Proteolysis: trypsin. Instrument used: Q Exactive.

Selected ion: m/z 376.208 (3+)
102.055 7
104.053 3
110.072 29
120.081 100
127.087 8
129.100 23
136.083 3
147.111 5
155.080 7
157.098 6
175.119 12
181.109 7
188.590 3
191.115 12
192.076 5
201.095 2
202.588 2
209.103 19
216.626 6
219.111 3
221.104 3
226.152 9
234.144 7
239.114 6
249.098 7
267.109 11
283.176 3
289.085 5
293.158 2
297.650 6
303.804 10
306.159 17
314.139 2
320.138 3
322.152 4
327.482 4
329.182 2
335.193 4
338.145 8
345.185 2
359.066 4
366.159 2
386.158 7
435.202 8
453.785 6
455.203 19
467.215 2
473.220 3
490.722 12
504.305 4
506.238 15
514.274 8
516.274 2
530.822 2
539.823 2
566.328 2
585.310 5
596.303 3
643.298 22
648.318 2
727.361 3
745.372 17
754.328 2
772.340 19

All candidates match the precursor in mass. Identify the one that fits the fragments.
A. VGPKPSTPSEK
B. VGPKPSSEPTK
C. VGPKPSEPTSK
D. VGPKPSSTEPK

Candidate C.

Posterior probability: 0.99
Ion assignments: 102.055 [imm. E], 129.100 [a(2)], 147.111 [y(1)], 157.098 [b(2)], 216.626 [y(4)^2+], 226.152 [a(3)], 234.144 [y(2)], 335.193 [y(3)], 514.274 [y(10)^2+], 566.328 [b(6)], 648.318 [y(6)], 727.361 [y(7)-H2O], 745.372 [y(7)]
Another precursor seems to contribute: FAHEHAEMR [z=3] - 175.119 [y(1)], 219.111 [b(2)], 306.159 [y(2)], 435.202 [y(3)], 506.238 [y(4)], 643.298 [y(5)], 772.340 [y(6)]